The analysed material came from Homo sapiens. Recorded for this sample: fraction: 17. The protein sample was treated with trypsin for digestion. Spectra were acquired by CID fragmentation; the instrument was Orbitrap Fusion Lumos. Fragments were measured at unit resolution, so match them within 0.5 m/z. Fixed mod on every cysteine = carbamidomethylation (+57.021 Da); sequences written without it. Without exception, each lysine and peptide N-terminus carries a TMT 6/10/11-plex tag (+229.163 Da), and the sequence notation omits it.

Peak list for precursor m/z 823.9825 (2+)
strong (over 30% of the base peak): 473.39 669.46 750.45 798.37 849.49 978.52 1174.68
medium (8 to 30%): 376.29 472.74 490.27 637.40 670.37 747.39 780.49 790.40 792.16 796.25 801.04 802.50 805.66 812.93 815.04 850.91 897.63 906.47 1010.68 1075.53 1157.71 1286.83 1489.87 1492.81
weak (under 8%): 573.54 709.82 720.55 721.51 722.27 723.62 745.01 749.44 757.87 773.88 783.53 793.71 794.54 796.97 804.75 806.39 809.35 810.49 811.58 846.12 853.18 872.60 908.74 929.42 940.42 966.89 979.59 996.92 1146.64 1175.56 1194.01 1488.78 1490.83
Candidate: MEFLVEPVPK
Estimated probability: 99%
Molecular formula: C72[13C]8H129N13[15N]2O19S
Error: -0.9 ppm
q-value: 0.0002
Fragment annotation: 376.29 = y1 | 473.39 = y2 | 669.46 = y4 | 798.37 = y5 | 897.63 = y6 | 1010.68 = y7 | 1157.71 = y8 | 1286.83 = y9 | 490.27 = b2 | 637.40 = b3 | 750.45 = b4 | 849.49 = b5 | 978.52 = b6 | 1075.53 = b7 | 1174.68 = b8 | 780.49 = y5-H2O | 1146.64 = a8 | 815.04 = precursor-H2O^2 | 670.37 = y4 M+1 | 979.59 = b6 M+1 | 1175.56 = b8 M+1